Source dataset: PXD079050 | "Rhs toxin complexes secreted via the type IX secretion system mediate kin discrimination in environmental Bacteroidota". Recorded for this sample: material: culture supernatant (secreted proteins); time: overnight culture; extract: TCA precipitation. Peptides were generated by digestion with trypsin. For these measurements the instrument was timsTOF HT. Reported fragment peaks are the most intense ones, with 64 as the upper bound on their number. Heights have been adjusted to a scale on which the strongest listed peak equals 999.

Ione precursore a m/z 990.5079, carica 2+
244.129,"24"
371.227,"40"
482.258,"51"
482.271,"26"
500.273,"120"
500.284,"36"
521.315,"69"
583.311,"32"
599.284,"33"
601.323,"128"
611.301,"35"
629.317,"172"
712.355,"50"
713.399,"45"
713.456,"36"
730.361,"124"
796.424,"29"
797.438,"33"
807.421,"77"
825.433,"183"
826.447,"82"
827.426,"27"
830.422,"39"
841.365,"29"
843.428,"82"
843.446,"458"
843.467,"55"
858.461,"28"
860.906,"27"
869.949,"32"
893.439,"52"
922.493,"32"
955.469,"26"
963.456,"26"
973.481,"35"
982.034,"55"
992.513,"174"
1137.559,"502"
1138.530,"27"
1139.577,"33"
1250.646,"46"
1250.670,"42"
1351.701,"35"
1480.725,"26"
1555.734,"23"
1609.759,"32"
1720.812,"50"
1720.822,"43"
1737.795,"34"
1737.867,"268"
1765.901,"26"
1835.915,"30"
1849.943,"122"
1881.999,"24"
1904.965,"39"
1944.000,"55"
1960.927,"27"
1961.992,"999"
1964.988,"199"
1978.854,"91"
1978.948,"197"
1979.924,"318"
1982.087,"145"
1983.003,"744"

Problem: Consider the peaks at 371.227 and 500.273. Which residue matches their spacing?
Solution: The spacing comes out at 129.046. That corresponds to glutamate (E), residue mass 129.043.

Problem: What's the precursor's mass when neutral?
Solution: Mass (neutral) 1979.001 Da, computed as (m/z − 1.00728) × 2.

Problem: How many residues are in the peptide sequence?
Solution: Number of residues: 16.

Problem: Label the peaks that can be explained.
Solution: 371.227 (b3), 482.258 (b4-H2O), 500.273 (b4), 521.315 (y4), 601.323 (a5), 611.301 (b5-H2O), 629.317 (b5), 712.355 (b6-H2O), 730.361 (b6), 825.433 (b7-H2O), 843.446 (b7), 860.906 (b14^2), 893.439 (y7), 922.493 (b8-H2O), 1137.559 (y9), 1250.646 (y10), 1351.701 (y11), 1480.725 (y12), 1555.734 (b13-H2O), 1609.759 (y13), 1720.812 (b14), 1720.822 (y14-NH3), 1737.867 (y14)

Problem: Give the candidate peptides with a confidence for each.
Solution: EIKEETLPFNEENFLK
Confidence: 99%
Close rivals: none in contention

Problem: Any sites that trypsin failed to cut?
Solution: 1 in total, after K3.